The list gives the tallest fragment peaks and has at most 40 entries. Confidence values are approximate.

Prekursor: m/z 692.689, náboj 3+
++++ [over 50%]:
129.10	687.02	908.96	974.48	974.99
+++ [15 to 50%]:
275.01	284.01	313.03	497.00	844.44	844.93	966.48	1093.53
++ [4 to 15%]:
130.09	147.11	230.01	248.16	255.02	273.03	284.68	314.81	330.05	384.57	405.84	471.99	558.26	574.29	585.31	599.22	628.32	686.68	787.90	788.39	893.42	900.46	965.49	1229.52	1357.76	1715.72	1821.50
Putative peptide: KMEIYRPHKANAEEMTK
Conf.: high, 99%
Explained intensity: 61%; Bonds covered: 8 of 16; Species: Homo sapiens; Measured neutral mass: 2075.045 Da; Order not shown by the fragments: Y5-R6, P7-K9, A10-M15
Annotation: 129.10 is y1-H2O; 130.09 is y1-NH3; 147.11 is y1; 248.16 is y2; 628.32 is y11++; 686.68 is p-H2O+++; 687.02 is p-NH3+++; 787.90 is y13++; 844.44 is y14++; 893.42 is y8; 900.46 is b7-H2O; 908.96 is y15++; 965.49 is b16++; 974.48 is y16++; 974.99 is y16++ isotope

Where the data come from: The sample was sourced from Homo sapiens. Protein digestion was performed with trypsin. Dissociation method: HCD.